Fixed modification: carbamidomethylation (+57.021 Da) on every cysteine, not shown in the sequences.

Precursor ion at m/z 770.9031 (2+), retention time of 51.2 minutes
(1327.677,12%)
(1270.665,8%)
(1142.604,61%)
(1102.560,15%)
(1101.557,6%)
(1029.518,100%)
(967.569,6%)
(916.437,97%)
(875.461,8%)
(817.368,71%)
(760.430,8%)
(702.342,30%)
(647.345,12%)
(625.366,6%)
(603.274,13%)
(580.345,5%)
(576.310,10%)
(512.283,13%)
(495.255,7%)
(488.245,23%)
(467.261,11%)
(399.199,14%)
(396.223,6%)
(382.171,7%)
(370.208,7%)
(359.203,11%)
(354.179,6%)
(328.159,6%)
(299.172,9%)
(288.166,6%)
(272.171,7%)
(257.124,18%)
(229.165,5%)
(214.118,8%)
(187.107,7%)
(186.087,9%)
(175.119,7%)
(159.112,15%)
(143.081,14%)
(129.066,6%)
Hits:
* AAAGQLLVDVDESPR, 0.99
Mods: none | Precursor error: +1.5 ppm | Bonds covered: 13 of 14 | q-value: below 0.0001 | Species: Sordaria macrospora | Observed mass: 1539.792 Da | Residues whose order the peaks leave open: none
Annotation: {"175.119": "y1 +R", "272.171": "y2 +P", "359.203": "y3 +S", "488.245": "y4 +E", "603.274": "y5 +D", "702.342": "y6 +V", "817.368": "y7 +D", "916.437": "y8 +V", "1029.518": "y9 +L", "1142.604": "y10 +L", "1270.665": "y11 +Q", "1327.677": "y12 +G", "143.081": "b2 +AA", "214.118": "b3 +A", "399.199": "b5 +GQ", "512.283": "b6 +L", "625.366": "b7 +L", "382.171": "b5-NH3", "495.255": "b6-NH3", "129.066": "internal AG", "186.087": "internal GQ", "257.124": "internal AGQ", "299.172": "internal GQL", "328.159": "internal AAGQ", "370.208": "internal AGQL"}
Probable co-eluting peptide: SVEGGAGVDSSM[Oxidation]NPEDLASQSVR [z=3] - b2 187.107, y5 576.310, y6 647.345, y7 760.430, y8 875.461, y10 1101.557

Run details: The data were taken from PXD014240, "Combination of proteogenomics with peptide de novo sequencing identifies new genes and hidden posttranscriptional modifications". Taxon: Sordaria macrospora. Sample conditions: strain: R19027 (wild type); genotype: wild type; genome: PRJNA391581; material: mycelium; time: 7 days; medium: BMM liquid medium; method: trypsin digestion, pH 8. Cleaved with trypsin.